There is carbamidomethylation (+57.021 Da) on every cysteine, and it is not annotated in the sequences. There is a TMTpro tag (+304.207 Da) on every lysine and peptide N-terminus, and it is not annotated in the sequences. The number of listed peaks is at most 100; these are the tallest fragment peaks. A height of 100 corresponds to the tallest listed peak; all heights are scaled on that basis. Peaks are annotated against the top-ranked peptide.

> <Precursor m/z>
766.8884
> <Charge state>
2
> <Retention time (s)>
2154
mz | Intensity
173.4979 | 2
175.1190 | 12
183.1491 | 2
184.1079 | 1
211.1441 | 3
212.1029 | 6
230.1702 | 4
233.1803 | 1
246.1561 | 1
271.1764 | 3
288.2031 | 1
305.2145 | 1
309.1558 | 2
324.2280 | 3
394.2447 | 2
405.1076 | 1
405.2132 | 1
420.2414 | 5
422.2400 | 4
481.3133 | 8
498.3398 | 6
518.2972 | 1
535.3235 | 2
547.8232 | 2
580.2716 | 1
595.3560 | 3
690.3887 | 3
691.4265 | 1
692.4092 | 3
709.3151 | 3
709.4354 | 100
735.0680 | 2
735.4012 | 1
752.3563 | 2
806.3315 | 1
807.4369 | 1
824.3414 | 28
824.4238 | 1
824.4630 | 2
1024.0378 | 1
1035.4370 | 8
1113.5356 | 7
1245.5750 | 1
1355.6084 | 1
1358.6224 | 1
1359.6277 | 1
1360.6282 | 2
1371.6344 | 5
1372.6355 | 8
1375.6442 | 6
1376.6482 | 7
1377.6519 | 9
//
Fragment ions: y1 +R = 175.12 | y2 +I = 288.20 | y4 +PL = 498.34 | y6 +PN = 709.44 | y7 +D = 824.46 | y9 +CE = 1113.54 | b1 +D = 420.24 | b2 +C = 580.27 | b3 +E = 709.32 | b4 +D = 824.34 | b6 +PN = 1035.44 | b8 +PL = 1245.58 | y2-NH3 = 271.18 | y4-NH3 = 481.31 | y5-NH3 = 595.36 | y6-NH3 = 692.41 | y7-NH3 = 807.44 | b4-H2O = 806.33 | internal PL-CO = 183.15 | internal PN-CO = 184.11 | internal PL = 211.14 | internal PN = 212.10 | internal PNP = 309.16 | internal PLI = 324.23 | internal CED = 405.11 | internal PNPL = 422.24 | internal PNPLI = 535.32 | intact tag = 305.21
Sequence: DCEDPNPLIR
Probability correct: 99%
Calculated monoisotopic mass: 1531.7625 Da; Bonds covered: 7 of 9; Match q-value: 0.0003; Neutral mass: 1531.762 Da; Residues the ladder does not order: P5-N6, P7-L8

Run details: The sample originates from Rattus norvegicus. Sample details: material: whole brain. The peptides result from digestion with trypsin. For these measurements the instrument was Orbitrap Fusion and fragmentation was done by HCD.